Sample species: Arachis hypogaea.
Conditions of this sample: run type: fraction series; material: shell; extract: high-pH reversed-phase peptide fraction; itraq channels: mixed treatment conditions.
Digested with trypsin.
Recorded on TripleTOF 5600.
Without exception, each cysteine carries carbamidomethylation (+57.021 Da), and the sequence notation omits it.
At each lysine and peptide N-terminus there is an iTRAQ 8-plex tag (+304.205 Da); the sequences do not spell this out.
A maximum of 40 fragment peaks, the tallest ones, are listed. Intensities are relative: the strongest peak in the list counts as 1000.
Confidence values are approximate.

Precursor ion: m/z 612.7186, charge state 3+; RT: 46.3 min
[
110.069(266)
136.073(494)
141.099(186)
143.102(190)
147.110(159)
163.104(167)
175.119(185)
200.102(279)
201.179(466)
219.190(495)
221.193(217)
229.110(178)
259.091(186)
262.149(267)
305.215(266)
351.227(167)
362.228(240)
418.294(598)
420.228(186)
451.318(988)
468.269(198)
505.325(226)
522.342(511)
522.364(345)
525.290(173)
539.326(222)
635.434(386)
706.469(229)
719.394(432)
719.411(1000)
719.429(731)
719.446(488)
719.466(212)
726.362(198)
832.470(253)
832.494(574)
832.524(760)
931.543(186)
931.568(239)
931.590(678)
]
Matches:
1. LSVDLVAQALAK | high
Modifications: only the fixed ones
Monoisotopic mass: 1835.1342 Da
Error: -0.1 ppm
Intensity explained: 30%
Bond coverage: 9 of 11
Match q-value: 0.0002
Protein: SET domain-containing protein (Ahy_Scaffold1g107354, A0A444WVH7)
Taxon: Arachis hypogaea
Order taken from the database: V3-D4, A7-Q8
Labelled peaks: 451.318 y1+ | 719.429 b4+ | 418.294 b1+ | 832.494 b5+ | 635.434 y3+ | 522.364 y2+ | 931.568 b6+ | 706.469 y4+ | 505.325 b2+